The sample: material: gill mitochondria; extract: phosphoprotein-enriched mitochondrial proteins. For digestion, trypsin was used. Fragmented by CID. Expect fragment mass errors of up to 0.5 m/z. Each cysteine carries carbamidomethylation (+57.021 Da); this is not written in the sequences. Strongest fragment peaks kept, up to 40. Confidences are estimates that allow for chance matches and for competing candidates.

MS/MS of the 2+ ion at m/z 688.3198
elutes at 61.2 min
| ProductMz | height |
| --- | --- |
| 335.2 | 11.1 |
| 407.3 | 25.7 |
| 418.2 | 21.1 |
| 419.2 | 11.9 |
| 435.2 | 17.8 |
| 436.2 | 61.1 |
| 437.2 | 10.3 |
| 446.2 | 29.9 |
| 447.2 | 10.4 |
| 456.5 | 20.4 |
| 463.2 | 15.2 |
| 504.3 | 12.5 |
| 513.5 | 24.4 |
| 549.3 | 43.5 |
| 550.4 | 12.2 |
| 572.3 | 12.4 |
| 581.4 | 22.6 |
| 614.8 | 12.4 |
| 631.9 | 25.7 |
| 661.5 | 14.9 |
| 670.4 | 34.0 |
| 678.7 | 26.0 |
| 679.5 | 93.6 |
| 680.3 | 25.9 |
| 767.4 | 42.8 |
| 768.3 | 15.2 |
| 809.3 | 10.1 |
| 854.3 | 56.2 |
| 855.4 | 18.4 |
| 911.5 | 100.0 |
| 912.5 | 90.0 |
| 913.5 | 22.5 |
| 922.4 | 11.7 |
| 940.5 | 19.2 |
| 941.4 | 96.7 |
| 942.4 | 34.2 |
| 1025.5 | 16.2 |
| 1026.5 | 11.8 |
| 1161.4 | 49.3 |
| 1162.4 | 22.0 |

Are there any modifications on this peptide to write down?
No, there is none to report.

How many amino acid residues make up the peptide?
Residue count: 12.

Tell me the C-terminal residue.
Arginine, R.

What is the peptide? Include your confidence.
LTGYSSSMITCR
ID confidence: 0.99

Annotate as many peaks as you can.
y2+ 335.2, a4+ 407.3, y3-H2O+ or b4-NH3+ 418.2, b4+ 435.2, y3+ 436.2, y3+ isotope 437.2, b5-H2O+ 504.3, y4+ 549.3, y4+ isotope 550.4, y10-H2O++ 572.3, y11++ 631.9, prec-H2O++ 679.5, y5+ 680.3, y6+ 767.4, y6+ isotope 768.3, b8-H2O+ 809.3, y7+ 854.3, y7+ isotope 855.4, b9-H2O+ 922.4, b9+ 940.5, y8+ 941.4, y8+ isotope 942.4, y10+ 1161.4, y10+ isotope 1162.4